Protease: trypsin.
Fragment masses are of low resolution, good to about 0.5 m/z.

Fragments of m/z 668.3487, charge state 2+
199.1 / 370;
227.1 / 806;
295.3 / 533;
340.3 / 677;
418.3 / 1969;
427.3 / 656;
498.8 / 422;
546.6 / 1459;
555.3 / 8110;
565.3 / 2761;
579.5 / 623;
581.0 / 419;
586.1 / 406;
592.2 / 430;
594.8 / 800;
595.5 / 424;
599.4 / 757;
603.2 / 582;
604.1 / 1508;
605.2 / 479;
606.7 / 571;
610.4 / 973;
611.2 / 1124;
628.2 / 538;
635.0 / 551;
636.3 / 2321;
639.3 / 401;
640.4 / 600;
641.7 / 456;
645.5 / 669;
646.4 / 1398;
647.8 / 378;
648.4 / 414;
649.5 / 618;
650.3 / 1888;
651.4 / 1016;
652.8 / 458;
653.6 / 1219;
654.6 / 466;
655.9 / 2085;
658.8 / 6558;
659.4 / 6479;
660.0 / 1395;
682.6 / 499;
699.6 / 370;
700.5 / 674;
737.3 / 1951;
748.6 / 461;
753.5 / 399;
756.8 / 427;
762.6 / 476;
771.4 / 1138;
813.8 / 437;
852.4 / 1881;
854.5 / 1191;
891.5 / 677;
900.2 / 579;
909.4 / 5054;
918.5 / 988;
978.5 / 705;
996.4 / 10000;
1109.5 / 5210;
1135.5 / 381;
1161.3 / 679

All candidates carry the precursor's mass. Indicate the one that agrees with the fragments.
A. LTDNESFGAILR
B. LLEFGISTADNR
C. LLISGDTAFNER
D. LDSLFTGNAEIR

C, sequence LLISGDTAFNER.

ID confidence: secure
Explained peaks: [(418.3, "y3"), (565.3, "y4"), (636.3, "y5"), (737.3, "y6"), (852.4, "y7"), (909.4, "y8"), (996.4, "y9"), (498.8, "y9++"), (1109.5, "y10"), (555.3, "y10++"), (227.1, "b2"), (340.3, "b3"), (427.3, "b4"), (599.4, "b6"), (700.5, "b7"), (771.4, "b8"), (918.5, "b9"), (891.5, "y8-H2O"), (978.5, "y9-H2O"), (753.5, "b8-H2O"), (199.1, "a2"), (659.4, "precursor-H2O++")]